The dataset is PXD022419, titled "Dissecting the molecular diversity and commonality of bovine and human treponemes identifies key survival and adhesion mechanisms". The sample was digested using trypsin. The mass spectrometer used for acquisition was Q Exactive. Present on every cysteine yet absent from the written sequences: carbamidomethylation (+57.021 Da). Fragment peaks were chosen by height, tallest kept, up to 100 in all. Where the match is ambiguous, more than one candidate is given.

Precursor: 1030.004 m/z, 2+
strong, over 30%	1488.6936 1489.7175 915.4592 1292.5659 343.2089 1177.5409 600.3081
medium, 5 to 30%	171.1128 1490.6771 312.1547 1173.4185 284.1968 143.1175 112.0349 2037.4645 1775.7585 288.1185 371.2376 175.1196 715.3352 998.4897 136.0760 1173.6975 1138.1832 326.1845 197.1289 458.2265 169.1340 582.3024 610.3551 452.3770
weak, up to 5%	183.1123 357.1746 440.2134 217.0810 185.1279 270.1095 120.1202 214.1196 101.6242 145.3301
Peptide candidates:
1) IGIADTPVDFDSLDQEPAR (confidence 99%)
Modifications: none
Calculated mass: 2057.9906 Da
Intensity explained: 68%
Bonds covered: 10 of 18
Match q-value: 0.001
From protein: PTS system transporter subunit IIA (TPE_0440, S6A2S9)
Position in protein: 91-109
Peptide ends: one end was not made by the enzyme
Order not fixed by the main ion series: I1-G2, A4-T6, P7-V8, F10-D11, S12-L13, Q15-E16, P17-A18
Fragment matches: 143.1175 a2 | 169.1340 internal PV-CO | 171.1128 b2 | 175.1196 y1 | 185.1279 internal IA | 197.1289 internal PV | 217.0810 internal DT | 270.1095 internal ADT-H2O | 284.1968 b3 | 288.1185 internal ADT | 312.1547 internal PVD | 326.1845 y3-NH3 | 343.2089 y3 | 357.1746 internal LDQ | 582.3024 y5-H2O | 600.3081 y5 | 715.3352 y6 | 915.4592 y8 | 1177.5409 y10 | 1292.5659 y11 | 1488.6936 y13